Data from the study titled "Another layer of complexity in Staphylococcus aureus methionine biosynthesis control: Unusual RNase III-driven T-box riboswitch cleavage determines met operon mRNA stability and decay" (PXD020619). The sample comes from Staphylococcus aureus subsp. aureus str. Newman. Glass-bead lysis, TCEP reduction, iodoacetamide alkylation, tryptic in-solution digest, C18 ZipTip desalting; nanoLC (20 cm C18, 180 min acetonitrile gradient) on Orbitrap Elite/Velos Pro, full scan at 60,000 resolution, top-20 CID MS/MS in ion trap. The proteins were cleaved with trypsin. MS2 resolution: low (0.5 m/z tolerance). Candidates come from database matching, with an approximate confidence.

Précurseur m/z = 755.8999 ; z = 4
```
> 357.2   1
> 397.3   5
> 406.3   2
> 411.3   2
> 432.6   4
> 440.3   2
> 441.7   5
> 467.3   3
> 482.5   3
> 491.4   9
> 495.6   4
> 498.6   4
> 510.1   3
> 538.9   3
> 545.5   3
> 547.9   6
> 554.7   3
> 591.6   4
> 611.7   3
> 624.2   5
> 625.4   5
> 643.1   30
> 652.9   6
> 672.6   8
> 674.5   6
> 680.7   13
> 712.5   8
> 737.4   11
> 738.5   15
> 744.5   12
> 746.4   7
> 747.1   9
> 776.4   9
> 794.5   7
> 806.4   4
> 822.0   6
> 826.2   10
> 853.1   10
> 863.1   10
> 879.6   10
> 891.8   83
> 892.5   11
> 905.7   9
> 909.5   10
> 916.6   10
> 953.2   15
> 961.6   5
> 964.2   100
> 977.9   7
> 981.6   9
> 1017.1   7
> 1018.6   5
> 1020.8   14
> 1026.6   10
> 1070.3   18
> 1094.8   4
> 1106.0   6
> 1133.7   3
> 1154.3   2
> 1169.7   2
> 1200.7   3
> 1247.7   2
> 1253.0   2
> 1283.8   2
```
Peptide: IHTSTATVAVLPEVEDVEIEIRNEDLK, toss-up
Peak annotations:
```
> 357.2   1 none
> 397.3   5 none
> 406.3   2 b8++
> 411.3   2 none
> 432.6   4 none
> 440.3   2 none
> 441.7   5 b9++
> 467.3   3 none
> 482.5   3 none
> 491.4   9 b10++
> 495.6   4 none
> 498.6   4 none
> 510.1   3 none
> 538.9   3 none
> 545.5   3 none
> 547.9   6 b11++
> 554.7   3 none
> 591.6   4 none
> 611.7   3 none
> 624.2   5 none
> 625.4   5 none
> 643.1   30 y16+++
> 652.9   6 none
> 672.6   8 none
> 674.5   6 none
> 680.7   13 y17+++
> 712.5   8 b7
> 737.4   11 none
> 738.5   15 none
> 744.5   12 none
> 746.4   7 none
> 747.1   9 none
> 776.4   9 none
> 794.5   7 none
> 806.4   4 none
> 822.0   6 none
> 826.2   10 none
> 853.1   10 none
> 863.1   10 none
> 879.6   10 none
> 891.8   83 none
> 892.5   11 none
> 905.7   9 none
> 909.5   10 none
> 916.6   10 none
> 953.2   15 none
> 961.6   5 none
> 964.2   100 y16++
> 977.9   7 none
> 981.6   9 b10
> 1017.1   7 none
> 1018.6   5 none
> 1020.8   14 y17++
> 1026.6   10 none
> 1070.3   18 y18++
> 1094.8   4 b11
> 1106.0   6 none
> 1133.7   3 none
> 1154.3   2 none
> 1169.7   2 none
> 1200.7   3 none
> 1247.7   2 none
> 1253.0   2 none
> 1283.8   2 none
```